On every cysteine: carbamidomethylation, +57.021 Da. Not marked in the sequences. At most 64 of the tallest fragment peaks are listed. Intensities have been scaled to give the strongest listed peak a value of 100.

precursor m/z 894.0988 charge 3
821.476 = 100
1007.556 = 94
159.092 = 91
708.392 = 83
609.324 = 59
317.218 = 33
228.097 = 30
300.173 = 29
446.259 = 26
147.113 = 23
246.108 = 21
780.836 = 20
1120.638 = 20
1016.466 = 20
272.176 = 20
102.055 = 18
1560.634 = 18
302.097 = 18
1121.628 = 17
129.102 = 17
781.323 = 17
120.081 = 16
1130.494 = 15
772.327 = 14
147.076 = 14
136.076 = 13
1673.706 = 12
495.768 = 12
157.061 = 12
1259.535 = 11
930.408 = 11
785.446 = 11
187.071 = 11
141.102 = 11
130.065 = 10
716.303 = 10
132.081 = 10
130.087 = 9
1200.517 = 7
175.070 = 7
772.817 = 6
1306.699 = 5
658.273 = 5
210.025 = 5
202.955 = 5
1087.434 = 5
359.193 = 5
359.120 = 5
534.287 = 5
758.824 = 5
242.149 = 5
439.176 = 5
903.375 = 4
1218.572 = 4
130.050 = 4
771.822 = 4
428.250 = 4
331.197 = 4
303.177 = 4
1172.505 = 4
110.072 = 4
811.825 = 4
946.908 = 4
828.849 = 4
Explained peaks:
m/z 147.113: y(1) +K
m/z 317.218: y(3) +GL
m/z 446.259: y(4) +E
m/z 609.324: y(5) +Y
m/z 708.392: y(6) +V
m/z 821.476: y(7) +L
m/z 1007.556: y(8) +W
m/z 1120.638: y(9) +L
m/z 1306.699: y(11) +GE
m/z 175.070: b(2) +SS
m/z 246.108: b(3) +A
m/z 359.193: b(4) +L
m/z 903.375: b(8)
m/z 1016.466: b(9) +L
m/z 716.303: b(13) 2+
m/z 1560.634: b(14) +E
m/z 1673.706: b(15) +L
m/z 930.408: b(16) 2+ +W
m/z 129.102: y(1)-H2O
m/z 130.087: y(1)-NH3
m/z 428.250: y(4)-H2O
m/z 495.768: y(8)-NH3 2+
m/z 157.061: b(2)-H2O
m/z 228.097: b(3)-H2O
m/z 771.822: b(14)-H2O 2+
m/z 828.849: b(15)-NH3 2+
m/z 147.076: a(2)
m/z 331.197: a(4)
m/z 187.071: int. GE
m/z 272.176: int. LW-CO
m/z 300.173: int. LW
m/z 302.097: int. EDG
m/z 359.120: int. NED
m/z 102.055: imm. E
m/z 110.072: imm. H
m/z 136.076: imm. Y
m/z 159.092: imm. W
Peptide: SSALDYHELNEDGELWLVYEGLK
Est. probability: 0.99
Monoisotopic mass: 2679.2704 Da
Bonds covered: 15 of 22
Source protein: Unconventional myosin-Va (MYO5A, Q9Y4I1)
Protein positions: 1321-1343
Observed mass: 2679.275 Da
Order not fixed by the main ion series: D5-E8, N10-D12, G21-L22

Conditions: Species of origin: Homo sapiens. Recorded for this sample: strain: HUVEC; material: endothelial cell lysate immunoprecipitate; genotype: p130Cas 15F mutant overexpression; treatment: VEGF; time: 10 min; extract: p130Cas IP; method: nanoLC-MS/MS Q Exactive, label-free DDA. Peptides were produced with trypsin as the protease. MS/MS fragmentation: HCD.